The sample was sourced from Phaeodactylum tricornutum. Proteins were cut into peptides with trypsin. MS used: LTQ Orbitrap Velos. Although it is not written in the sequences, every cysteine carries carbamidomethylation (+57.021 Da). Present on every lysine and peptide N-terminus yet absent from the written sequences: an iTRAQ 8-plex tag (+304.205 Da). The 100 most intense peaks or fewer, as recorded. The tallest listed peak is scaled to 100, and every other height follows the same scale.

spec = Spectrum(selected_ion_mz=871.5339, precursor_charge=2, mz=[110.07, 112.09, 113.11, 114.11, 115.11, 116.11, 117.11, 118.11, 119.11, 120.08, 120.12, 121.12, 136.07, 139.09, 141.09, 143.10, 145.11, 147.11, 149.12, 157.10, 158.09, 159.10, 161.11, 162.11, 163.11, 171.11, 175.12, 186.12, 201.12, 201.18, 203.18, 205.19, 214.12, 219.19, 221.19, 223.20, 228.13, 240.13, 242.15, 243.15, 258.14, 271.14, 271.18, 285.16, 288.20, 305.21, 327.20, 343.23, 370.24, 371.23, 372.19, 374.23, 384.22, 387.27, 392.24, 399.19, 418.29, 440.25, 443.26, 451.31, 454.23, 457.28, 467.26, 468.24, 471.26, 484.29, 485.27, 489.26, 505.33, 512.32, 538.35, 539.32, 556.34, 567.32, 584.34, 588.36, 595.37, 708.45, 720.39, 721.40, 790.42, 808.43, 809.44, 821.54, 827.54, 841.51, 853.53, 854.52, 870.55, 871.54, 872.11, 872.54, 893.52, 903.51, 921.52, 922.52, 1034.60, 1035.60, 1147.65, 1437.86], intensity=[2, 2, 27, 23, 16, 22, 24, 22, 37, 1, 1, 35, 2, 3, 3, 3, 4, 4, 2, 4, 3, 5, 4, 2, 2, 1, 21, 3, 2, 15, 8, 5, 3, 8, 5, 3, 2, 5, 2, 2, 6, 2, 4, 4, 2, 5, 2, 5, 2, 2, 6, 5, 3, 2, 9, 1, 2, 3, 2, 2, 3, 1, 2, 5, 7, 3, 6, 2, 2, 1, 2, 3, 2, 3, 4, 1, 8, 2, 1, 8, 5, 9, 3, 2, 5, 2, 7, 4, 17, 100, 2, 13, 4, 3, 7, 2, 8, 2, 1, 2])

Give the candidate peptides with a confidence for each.
SLTDSILIGKS
Match confidence: high

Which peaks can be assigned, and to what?
538.35 y2, 595.37 y3, 708.45 y4, 821.54 y5, 392.24 b1, 505.33 b2, 721.40 b4, 808.43 b5, 921.52 b6, 1034.60 b7, 588.36 b3-H2O, 790.42 b5-H2O, 903.51 b6-H2O, 893.52 a6, 305.21 intact tag, 113.11 tag reporter, 114.11 tag reporter, 115.11 tag reporter, 116.11 tag reporter, 117.11 tag reporter, 118.11 tag reporter, 119.11 tag reporter, 120.12 tag reporter, 121.12 tag reporter, 809.44 b5 M+1, 922.52 b6 M+1, 1035.60 b7 M+1

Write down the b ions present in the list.
b1, b2, b4, b5, b6 and b7.